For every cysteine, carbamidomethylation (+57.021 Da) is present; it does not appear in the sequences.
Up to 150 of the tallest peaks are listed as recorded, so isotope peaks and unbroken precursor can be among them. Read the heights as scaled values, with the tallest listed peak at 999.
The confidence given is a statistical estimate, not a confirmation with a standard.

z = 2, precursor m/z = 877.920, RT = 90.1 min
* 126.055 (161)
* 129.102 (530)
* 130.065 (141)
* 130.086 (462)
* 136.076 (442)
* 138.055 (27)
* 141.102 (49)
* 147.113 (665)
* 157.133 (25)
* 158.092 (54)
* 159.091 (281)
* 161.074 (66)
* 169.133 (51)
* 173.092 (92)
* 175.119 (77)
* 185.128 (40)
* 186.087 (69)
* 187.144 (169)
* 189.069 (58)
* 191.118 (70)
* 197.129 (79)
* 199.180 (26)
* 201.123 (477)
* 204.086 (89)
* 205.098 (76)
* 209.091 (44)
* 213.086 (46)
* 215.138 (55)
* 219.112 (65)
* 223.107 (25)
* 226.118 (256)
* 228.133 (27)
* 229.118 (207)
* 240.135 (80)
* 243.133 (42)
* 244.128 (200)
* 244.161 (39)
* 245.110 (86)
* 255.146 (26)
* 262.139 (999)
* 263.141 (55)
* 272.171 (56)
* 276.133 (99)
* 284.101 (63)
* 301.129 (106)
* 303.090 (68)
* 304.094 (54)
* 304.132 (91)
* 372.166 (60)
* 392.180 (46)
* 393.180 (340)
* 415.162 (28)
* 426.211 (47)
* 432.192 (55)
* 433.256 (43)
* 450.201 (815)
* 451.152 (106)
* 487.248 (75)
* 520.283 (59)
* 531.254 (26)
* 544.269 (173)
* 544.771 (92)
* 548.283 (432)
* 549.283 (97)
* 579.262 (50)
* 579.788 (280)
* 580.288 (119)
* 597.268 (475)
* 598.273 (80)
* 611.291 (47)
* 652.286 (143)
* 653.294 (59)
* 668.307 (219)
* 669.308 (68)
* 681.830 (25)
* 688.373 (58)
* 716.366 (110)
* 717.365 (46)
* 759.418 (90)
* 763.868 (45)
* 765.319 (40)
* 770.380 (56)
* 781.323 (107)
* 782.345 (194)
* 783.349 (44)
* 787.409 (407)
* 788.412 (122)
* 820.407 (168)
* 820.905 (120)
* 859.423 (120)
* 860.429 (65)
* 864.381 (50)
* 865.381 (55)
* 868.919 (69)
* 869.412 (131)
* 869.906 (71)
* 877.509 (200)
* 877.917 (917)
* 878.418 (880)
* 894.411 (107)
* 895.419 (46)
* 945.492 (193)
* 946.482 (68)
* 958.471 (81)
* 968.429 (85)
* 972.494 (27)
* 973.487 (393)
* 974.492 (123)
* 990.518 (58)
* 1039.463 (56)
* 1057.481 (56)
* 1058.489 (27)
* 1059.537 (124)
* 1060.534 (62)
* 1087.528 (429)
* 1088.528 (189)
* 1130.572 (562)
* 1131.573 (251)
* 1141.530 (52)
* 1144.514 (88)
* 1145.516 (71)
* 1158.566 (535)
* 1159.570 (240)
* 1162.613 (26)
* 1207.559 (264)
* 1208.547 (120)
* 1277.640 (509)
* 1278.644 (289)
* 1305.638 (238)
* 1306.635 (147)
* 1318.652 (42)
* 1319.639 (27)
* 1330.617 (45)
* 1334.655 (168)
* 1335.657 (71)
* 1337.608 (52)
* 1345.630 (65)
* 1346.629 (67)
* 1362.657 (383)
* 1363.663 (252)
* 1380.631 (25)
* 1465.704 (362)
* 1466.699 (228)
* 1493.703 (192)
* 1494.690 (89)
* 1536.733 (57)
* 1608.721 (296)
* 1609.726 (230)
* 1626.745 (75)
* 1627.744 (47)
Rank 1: DIYRPAAWNAFGMDK
Estimated probability: 99%
Alternative assignments: nothing close
Molecular formula: C80H115N21O22S; Calculated mass: 1753.8246 Da; Intensity explained: 83%; Backbone bonds with an ion: 13 of 14; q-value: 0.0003; Residues the ladder does not order: P5-A6
Assigned peaks: 129.102: y1-H2O; 130.086: y1-NH3; 136.076: imm Y; 147.113: y1; 158.092: int(NA-CO); 159.091: imm W; 161.074: int(GM-CO); 186.087: int(NA); 189.069: int(GM); 191.118: int(AF-CO); 201.123: a2; 205.098: int(FG); 219.112: int(AF); 229.118: b2; 240.135: int(PAA); 244.128: y2-H2O; 245.110: y2-NH3; 262.139: y2; 263.141: y2 isotope; 276.133: int(AFG); 301.129: int(WN); 304.094: int(GMD); 372.166: int(AWN); 392.180: b3; 393.180: y3; 426.211: int(PAAW); 432.192: y4-H2O; 433.256: int(IYR); 450.201: y4; 487.248: b8^2+; 520.283: a4; 531.254: b4-NH3; 544.269: b9^2+; 544.771: b9^2+ isotope; 548.283: b4; 549.283: b4 isotope; 579.262: y5-H2O; 579.788: b10^2+; 580.288: b10^2+ isotope; 597.268: y5; 598.273: y5 isotope; 611.291: int(PAAWNA); 668.307: y6; 669.308: y6 isotope; 681.830: b12^2+; 688.373: a6; 716.366: b6; 717.365: b6 isotope; 759.418: a7; 763.868: y13^2+; 765.319: y7-NH3; 770.380: b7-NH3; 782.345: y7; 783.349: y7 isotope; 787.409: b7; 788.412: b7 isotope; 820.407: y14^2+; 820.905: y14^2+ isotope; 868.919: prec-H2O^2+; 869.412: prec-NH3^2+; 869.906: prec-NH3^2+ isotope; 877.917: prec^2+; 878.418: prec^2+ isotope; 945.492: a8; 968.429: y8; 973.487: b8; 974.492: b8 isotope; 1039.463: y9; 1059.537: a9; 1060.534: a9 isotope; 1087.528: b9; 1088.528: b9 isotope; 1130.572: a10; 1131.573: a10 isotope; 1141.530: b10-NH3; 1158.566: b10; 1159.570: b10 isotope; 1207.559: y11; 1277.640: a11; 1278.644: a11 isotope; 1305.638: b11; 1306.635: b11 isotope; 1334.655: a12; 1335.657: a12 isotope; 1345.630: b12-NH3; 1346.629: y12-NH3; 1362.657: b12; 1363.663: b12 isotope; 1465.704: a13; 1466.699: a13 isotope; 1493.703: b13; 1608.721: b14; 1609.726: b14 isotope

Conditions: Experimental condition: organism: human gut metagenome; material: feces. The enzyme used for digestion was trypsin. Spectrometer: Q Exactive HF.